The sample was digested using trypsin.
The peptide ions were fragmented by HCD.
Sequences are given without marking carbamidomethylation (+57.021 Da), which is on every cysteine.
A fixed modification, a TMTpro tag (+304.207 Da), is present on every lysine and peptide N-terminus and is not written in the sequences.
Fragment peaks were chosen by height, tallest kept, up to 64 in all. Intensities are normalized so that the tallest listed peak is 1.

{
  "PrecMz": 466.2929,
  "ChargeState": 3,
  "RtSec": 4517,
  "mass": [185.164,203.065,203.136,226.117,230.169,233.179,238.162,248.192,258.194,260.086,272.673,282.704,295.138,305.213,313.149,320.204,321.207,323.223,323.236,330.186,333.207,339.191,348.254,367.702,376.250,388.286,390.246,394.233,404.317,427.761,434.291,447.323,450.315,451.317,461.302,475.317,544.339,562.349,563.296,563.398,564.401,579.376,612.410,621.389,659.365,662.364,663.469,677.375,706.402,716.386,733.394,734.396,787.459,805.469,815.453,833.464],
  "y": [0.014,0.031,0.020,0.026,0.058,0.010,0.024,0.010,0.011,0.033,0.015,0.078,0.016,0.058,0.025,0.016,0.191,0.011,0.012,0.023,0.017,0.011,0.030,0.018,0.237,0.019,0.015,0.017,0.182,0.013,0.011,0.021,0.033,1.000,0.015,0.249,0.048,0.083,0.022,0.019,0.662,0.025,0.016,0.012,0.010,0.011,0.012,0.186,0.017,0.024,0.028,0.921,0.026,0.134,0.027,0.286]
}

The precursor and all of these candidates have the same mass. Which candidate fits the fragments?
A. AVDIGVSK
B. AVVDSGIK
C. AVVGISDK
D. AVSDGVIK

The answer is AVSDGVIK, option D. Looking at matched b and y ions, we get 3 for A, 6 for B, 3 for C and 10 for D.

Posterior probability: 99%
Annotation: 203.065 [int SD], 260.086 [int SDG], 282.704 [y2^2], 305.213 [whole tag], 348.254 [a1], 376.250 [b1], 434.291 [y1-NH3], 447.323 [a2], 451.317 [y1], 475.317 [b2], 544.339 [b3-H2O], 562.349 [b3], 564.401 [y2], 659.365 [b4-H2O], 663.469 [y3], 677.375 [b4], 706.402 [a5], 716.386 [b5-H2O], 734.396 [b5], 805.469 [a6], 815.453 [b6-H2O], 833.464 [b6]